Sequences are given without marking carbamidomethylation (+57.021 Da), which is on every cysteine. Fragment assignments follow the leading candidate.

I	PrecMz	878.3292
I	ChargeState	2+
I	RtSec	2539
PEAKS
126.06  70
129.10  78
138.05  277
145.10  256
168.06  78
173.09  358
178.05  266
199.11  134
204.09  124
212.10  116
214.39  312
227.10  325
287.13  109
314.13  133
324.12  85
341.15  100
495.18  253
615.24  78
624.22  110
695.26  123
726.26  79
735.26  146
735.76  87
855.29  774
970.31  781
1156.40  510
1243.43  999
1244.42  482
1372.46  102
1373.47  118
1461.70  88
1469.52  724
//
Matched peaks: 495.18 is y3+ | 624.22 is y4+ | 695.26 is y5+ | 855.29 is y6+ | 970.31 is y7+ | 1156.40 is y8+ | 1243.43 is y9+ | 1372.46 is y10+ | 1469.52 is y11+ | 735.26 is y11++ | 173.09 is b2+ | 287.13 is b3+ | 726.26 is y11-H2O++ | 145.10 is a2+ | 199.11 is internal PE-CO | 212.10 is internal NP | 227.10 is internal PE | 314.13 is internal PES | 341.15 is internal NPE | 615.24 is internal PESWD | 1373.47 is y10+ isotope
Best hit: TANPESWDCAECCR - very strong, 99%
PTMs: only the fixed ones; Formula: C68H102N22O27S3; Mass error: -0.5 ppm; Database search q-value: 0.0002; Source protein: Alpha-macroglobulin receptor-binding domain-containing protein (DPMN_178359, A0A9D4EEW2); Species: Dreissena polymorpha; Precursor neutral mass: 1754.644 Da; Residues the ladder does not order: T1-A2, C12-R14

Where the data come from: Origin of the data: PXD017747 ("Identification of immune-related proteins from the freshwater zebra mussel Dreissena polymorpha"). Material from Dreissena polymorpha was analysed. Hemolymph centrifuged into hemocytes (Tri-reagent extraction) and plasma (acetone precipitation); short SDS-PAGE migration, single band, trypsin digestion; nanoLC C18 90 min gradient, Q Exactive HF data-dependent Top20, spectral counting. Enzymatic digestion was performed using trypsin. Tandem mass spectra were obtained on Q Exactive HF.